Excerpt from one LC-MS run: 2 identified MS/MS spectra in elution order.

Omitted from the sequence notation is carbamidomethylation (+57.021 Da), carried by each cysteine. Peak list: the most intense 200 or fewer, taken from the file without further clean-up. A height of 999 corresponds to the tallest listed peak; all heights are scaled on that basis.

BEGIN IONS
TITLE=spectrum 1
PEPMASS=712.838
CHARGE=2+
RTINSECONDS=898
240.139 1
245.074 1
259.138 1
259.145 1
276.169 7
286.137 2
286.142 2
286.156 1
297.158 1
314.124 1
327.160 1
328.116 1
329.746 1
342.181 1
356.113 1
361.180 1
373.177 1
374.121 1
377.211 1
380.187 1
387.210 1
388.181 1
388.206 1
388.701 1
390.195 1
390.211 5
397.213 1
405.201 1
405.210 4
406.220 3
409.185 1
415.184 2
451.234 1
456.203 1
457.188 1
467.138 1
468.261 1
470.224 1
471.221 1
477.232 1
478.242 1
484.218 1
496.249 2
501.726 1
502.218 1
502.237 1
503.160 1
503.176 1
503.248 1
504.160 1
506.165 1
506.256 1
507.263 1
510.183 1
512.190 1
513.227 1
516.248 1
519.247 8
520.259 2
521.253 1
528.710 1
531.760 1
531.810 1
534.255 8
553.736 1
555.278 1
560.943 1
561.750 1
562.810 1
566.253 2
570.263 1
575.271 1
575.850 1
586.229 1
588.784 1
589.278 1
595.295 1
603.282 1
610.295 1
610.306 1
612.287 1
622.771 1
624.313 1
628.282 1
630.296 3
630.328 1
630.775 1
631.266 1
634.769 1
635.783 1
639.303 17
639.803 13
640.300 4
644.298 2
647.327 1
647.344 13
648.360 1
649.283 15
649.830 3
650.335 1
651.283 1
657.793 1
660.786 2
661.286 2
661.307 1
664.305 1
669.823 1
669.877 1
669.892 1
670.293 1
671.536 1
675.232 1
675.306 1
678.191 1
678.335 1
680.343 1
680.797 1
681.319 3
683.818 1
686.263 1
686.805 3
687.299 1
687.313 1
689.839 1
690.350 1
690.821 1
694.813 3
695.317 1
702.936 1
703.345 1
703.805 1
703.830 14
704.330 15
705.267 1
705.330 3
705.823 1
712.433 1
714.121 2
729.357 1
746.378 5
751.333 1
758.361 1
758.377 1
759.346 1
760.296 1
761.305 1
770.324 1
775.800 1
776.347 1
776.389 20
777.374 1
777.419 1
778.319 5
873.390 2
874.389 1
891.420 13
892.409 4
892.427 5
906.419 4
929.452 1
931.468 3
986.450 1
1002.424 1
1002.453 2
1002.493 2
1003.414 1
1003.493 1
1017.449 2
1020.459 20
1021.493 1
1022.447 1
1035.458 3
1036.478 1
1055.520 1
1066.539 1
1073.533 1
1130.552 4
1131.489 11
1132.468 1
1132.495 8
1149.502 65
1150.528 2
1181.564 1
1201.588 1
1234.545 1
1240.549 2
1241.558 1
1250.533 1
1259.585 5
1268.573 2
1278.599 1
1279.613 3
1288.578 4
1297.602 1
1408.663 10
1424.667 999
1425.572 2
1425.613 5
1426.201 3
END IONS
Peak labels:
| m/z | ion |
|---|---|
| 259.14 | y2-17 |
| 276.17 | y2 |
| 388.18 | y3-17 |
| 405.21 | y3 |
| 647.34 | y5 |
| 703.83 | precursor-18^2 |
| 704.33 | precursor-17^2 |
| 778.32 | b7 |
| 1002.45 | b9-18 |
| 1020.46 | b9 |
| 1131.49 | b10-18 |
| 1132.50 | b10-18 iso1 |
| 1149.50 | b10 |
| 1250.53 | b11 |
Call: DIDEFSAELETR 90%
Theoretical neutral mass: 1423.6467 Da | Explained intensity: 11% | Source protein: Uncharacterized protein (D1632_04590, A0A3M7LG14) | Taxon: Chryseobacterium nematophagum

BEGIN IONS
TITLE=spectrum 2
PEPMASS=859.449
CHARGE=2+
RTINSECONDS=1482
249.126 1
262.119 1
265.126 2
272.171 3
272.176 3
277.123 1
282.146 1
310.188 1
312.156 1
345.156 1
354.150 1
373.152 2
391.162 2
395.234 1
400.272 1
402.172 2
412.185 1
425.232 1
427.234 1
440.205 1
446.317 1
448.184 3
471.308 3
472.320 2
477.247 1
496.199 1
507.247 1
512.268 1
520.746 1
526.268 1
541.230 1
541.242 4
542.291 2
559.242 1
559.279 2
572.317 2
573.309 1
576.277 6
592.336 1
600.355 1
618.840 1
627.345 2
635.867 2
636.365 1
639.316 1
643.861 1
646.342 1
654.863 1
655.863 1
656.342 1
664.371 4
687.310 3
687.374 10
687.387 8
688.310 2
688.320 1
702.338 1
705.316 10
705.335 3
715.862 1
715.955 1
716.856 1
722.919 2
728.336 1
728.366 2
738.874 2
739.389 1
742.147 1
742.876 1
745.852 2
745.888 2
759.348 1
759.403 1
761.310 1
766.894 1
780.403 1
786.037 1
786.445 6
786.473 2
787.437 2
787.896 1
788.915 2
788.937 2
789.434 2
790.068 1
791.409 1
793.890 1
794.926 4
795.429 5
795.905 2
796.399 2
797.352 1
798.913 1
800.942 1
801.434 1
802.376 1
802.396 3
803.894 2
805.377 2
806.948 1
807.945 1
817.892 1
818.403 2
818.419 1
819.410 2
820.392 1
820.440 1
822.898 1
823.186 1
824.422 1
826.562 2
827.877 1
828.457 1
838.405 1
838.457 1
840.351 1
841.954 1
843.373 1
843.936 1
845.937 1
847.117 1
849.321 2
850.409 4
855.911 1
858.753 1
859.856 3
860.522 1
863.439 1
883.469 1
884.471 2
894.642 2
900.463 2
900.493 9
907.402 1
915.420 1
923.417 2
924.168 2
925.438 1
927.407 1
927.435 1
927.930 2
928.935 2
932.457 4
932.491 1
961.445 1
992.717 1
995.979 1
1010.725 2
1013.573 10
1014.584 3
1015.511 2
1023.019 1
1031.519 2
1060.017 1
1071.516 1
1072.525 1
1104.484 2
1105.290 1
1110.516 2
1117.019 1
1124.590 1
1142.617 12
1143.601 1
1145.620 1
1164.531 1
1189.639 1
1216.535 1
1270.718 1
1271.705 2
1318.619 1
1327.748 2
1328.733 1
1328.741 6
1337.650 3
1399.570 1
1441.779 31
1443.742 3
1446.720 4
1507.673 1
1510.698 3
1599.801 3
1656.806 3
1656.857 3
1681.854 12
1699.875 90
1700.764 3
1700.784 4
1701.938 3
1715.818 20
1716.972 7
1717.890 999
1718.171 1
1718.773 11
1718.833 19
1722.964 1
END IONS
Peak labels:
| m/z | ion |
|---|---|
| 249.13 | a2 |
| 272.17 | y2 |
| 277.12 | b2 |
| 373.15 | b3-18 |
| 391.16 | b3 |
| 400.27 | y3 |
| 448.18 | b4 |
| 471.31 | y4 |
| 507.25 | b9-18^2 |
| 559.24 | b5-17 |
| 576.28 | b5 |
| 600.36 | y5 |
| 627.35 | y11-17^2 |
| 635.87 | y11^2 |
| 636.37 | y11^2 iso1 |
| 655.86 | y12-17^2 |
| 664.37 | y12^2 |
| 687.31 | b6-18 |
| 687.37 | y6 |
| 688.31 | b6-18 iso1 |
| 705.32 | b6 |
| 786.45 | y7 |
| 794.93 | y14^2 |
| 795.43 | y14^2 iso1 |
| 818.40 | b7 |
| 819.41 | b7 iso1 |
| 883.47 | y8-17 |
| 900.49 | y8 |
| 915.42 | b8-17 |
| 932.46 | b8 |
| 1013.57 | y9 |
| 1014.58 | y9 iso1 |
| 1031.52 | b9 |
| 1124.59 | y10-18 |
| 1142.62 | y10 |
| 1270.72 | y11 |
| 1318.62 | b12 |
| 1327.75 | y12 |
| 1441.78 | y13 |
| 1446.72 | b13 |
| 1717.89 | precursor |
Call: EFNGKELNVSEAKPR 90%
Theoretical neutral mass: 1716.8795 Da | Explained intensity: 75% | Source protein: RNA-binding protein (D1631_10345, A0A3M7TI25) | Taxon: Chryseobacterium nematophagum

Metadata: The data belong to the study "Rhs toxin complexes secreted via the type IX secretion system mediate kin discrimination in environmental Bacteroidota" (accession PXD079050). The sample was prepared from Chryseobacterium nematophagum. Proteins were digested with trypsin. Acquisition instrument: timsTOF HT.